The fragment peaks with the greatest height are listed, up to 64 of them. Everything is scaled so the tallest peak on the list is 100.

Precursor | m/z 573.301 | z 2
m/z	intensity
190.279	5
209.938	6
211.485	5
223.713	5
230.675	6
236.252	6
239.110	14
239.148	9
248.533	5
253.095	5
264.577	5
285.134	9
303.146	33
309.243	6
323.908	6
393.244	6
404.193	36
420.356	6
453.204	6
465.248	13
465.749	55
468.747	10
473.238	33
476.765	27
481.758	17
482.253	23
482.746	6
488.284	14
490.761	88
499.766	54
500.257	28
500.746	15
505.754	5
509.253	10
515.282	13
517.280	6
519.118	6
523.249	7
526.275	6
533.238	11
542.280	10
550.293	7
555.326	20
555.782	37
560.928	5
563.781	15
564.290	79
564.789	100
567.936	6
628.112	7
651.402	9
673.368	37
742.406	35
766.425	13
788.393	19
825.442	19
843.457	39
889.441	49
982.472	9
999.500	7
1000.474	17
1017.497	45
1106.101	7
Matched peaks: b2-H2O at 239.148, y2-H2O at 285.134, y2 at 303.146, y3 at 404.193, b4 at 473.238, b9-H2O 2+ at 481.758, b9-NH3 2+ at 482.253, b9 2+ at 490.761, y9-NH3 2+ at 500.746, y9 2+ at 509.253, y4 at 517.280, parent-H2O 2+ at 564.290, parent-NH3 2+ at 564.789, y6 at 673.368, b7 at 742.406, y7 at 788.393, b8-H2O at 825.442, b8 at 843.457, y8 at 889.441, y9-H2O at 999.500, y9-NH3 at 1000.474, y9 at 1017.497
Suggested sequence: KQTDVGITHF
ID confidence: near certain, 99%
Mods: none | Formula: C51H80N14O16 | Matched intensity: 60% | Bond coverage: 8 of 9 | Protein: Pre-mRNA-processing-splicing factor 8 (PRPF8, Q6P2Q9) | Organism: Homo sapiens

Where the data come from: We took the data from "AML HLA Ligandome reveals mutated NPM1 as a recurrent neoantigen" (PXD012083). The material is from Homo sapiens. No protease digestion was performed before the peptides were measured. Fragmentation technique: CID.